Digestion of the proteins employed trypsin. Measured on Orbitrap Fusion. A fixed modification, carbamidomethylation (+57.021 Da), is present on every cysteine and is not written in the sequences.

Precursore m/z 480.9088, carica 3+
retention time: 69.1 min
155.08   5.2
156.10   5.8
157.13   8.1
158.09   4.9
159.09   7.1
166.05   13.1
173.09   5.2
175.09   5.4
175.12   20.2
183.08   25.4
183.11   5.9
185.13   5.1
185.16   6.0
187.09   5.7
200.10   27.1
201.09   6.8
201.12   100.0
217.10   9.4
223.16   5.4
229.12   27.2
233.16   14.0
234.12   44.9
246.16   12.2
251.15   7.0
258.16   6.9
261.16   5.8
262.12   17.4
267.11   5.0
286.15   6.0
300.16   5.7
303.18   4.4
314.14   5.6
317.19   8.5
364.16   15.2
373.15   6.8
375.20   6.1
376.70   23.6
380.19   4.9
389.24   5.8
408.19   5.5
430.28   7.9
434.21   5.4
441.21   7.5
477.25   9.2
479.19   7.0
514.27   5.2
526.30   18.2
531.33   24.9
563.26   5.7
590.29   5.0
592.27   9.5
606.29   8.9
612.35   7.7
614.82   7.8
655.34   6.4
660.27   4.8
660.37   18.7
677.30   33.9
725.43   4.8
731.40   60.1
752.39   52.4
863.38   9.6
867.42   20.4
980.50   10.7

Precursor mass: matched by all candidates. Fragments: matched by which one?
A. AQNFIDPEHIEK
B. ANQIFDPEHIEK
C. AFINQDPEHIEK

Selected: A, AQNFIDPEHIEK. Count the b and y ions that match: 10 for A, 8 for B and 7 for C.

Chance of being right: 99%
Annotation: y6 at 752.39; b2 at 200.10; b2-NH3 at 183.08; y6(2+) at 376.70; y7 at 867.42; y4 at 526.30; PEH internal at 364.16; y8 at 980.50; PEHI internal at 477.25; PEHIE internal at 606.29; DPEH internal at 479.19; y5 at 655.34; NFI internal at 375.20; a3 at 286.15; y3 at 389.24; b3 at 314.14; y7(2+) at 434.21; EHI internal at 380.19
Probably co-isolated: DIAETLAAR, 2+, precursor 480.26. Ions: y1 at 175.12; b2 at 229.12; y2 at 246.16; b3 at 300.16; y3 at 317.19; y4 at 430.28; y5 at 531.33; y6 at 660.37; y7 at 731.40